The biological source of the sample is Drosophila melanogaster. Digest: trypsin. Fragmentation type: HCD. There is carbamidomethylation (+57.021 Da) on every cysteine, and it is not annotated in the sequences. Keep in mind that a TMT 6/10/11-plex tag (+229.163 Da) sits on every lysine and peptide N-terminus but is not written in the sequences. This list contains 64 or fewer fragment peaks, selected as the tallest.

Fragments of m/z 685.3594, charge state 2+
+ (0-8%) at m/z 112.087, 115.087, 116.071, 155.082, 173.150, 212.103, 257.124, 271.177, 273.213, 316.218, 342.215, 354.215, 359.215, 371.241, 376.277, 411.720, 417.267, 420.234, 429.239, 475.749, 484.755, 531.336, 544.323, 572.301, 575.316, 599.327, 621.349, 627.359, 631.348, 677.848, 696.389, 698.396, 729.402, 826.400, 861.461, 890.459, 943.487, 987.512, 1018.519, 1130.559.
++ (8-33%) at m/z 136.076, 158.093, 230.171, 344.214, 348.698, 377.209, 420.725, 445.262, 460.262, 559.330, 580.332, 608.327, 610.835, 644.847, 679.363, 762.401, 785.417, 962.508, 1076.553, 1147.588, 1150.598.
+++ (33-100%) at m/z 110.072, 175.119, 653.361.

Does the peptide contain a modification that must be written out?
Yes, namely oxidation on M5.

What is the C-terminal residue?
R (arginine).

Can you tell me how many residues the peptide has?
Peptide length = 9 residues.

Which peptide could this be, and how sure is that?
NTYAM[+15.9949]QQIR
Estimated probability: 99%

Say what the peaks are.
112.09 (immonium R-NH3); 136.08 (immonium Y); 158.09 (y1-NH3+); 175.12 (y1+); 230.17 (cleaved tag); 271.18 (y2-NH3+); 316.22 (a1+); 344.21 (b1+); 417.27 (a2+); 445.26 (b2+); 544.32 (y4+); 580.33 (a3+); 608.33 (b3+); 627.36 (y5-CH4SO+); 653.36 (precursor-CH4SO++); 679.36 (b4+); 698.40 (y6-CH4SO+); 762.40 (y6+); 826.40 (b5+); 861.46 (y7-CH4SO+); 890.46 (b6-CH4SO+); 962.51 (y8-CH4SO+); 1018.52 (b7-CH4SO+)

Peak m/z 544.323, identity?
At m/z 544.323 the ion is y4+, which denotes the last 4 residues (QQIR), charge 1+.

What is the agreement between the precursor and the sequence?
By calculation the m/z is 685.3584, which means an error of +1.4 ppm.

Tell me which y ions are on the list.
y1, y4 and y6.